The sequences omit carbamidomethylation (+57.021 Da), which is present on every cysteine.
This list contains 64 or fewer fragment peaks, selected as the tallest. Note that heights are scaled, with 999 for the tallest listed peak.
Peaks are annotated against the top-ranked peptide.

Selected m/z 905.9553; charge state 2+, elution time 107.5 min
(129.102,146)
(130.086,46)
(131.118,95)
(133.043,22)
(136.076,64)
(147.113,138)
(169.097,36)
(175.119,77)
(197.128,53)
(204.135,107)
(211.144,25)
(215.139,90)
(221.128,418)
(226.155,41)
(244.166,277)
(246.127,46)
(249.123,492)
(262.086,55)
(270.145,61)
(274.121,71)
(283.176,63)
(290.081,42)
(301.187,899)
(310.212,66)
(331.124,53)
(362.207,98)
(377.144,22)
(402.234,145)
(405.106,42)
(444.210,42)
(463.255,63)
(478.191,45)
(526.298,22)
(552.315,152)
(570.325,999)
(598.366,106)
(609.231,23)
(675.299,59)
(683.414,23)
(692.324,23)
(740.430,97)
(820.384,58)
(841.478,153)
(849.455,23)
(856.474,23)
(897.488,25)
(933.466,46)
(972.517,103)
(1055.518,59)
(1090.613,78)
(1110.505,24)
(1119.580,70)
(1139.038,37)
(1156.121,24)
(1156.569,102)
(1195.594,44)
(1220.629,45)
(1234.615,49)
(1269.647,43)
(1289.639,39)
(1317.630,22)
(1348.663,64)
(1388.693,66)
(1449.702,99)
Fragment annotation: 129.102: y1-H2O; 130.086: y1-NH3; 147.113: y1; 169.097: int PA; 197.128: int IT-H2O; 204.135: y2; 211.144: int IP; 215.139: int IT; 221.128: a2; 249.123: b2; 270.145: int PAT; 283.176: y3-H2O; 301.187: y3; 331.124: int TND; 362.207: b3; 377.144: int NDF; 402.234: y4; 444.210: int ITND; 463.255: b4; 478.191: int TNDF; 552.315: y6-H2O; 570.325: y6; 675.299: b6-NH3; 683.414: y7; 692.324: b6; 740.430: y8; 841.478: y9; 972.517: y10; 1119.580: y11; 1234.615: y12; 1348.663: y13; 1449.702: y14
Call: TFITNDFMTGIPATPGK - 99%
Elemental formula: C82H127N19O25S | Calculated mass: 1809.8971 Da | Matched intensity: 73% | Protein match: GMP synthase (glutamine-hydrolyzing) (NEMVEDRAFT_v1g191624, A7SNA7)

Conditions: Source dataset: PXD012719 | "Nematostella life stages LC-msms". The sample was taken from Nematostella vectensis. Enzyme: trypsin. Acquisition details: instrument Q Exactive, fragmentation HCD.